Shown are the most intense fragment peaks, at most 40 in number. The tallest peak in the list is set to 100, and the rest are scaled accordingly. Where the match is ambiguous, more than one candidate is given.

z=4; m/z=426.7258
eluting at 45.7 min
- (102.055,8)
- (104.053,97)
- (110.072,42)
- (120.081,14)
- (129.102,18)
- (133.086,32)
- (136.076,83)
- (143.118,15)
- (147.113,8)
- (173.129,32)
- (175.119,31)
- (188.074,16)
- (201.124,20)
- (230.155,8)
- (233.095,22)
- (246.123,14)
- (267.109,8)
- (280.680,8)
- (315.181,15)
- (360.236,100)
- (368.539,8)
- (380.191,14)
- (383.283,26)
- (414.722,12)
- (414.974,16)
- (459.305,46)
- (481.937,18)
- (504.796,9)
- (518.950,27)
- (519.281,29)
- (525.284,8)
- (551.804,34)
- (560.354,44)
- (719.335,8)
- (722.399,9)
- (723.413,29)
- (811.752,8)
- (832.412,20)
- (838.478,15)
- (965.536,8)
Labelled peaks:
y3: 360.236
Imm-M: 104.053
Imm-Y: 136.076
y4: 459.305
y5: 560.354
Imm-H: 110.072
y9^2: 551.804
TV-CO internal: 173.129
y1: 175.119
y6: 723.413
a2: 233.095
TV internal: 201.124
y12^3: 481.937
IHE internal: 380.191
y12^2: 722.399
HE internal: 267.109
Imm-E: 102.055
y8: 965.536
y5^2: 280.680
y4^2: 230.155
Potential peptides: {"MEDLIHEIYTVGKR": "99%"}
PTMs: none
Precursor error: +1.7 ppm
Share of listed intensity explained: 68%
From protein: Large ribosomal subunit protein uL30 (RPL7, P18124)
Residues: 187-200
Taxon: Homo sapiens

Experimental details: Derived from Homo sapiens. The sample: strain: HEK293T; medium: DMEM with 10% fetal calf serum and 2 mM glutamine; method: Q Exactive, HCD, label-free. Fragmentation was done with HCD.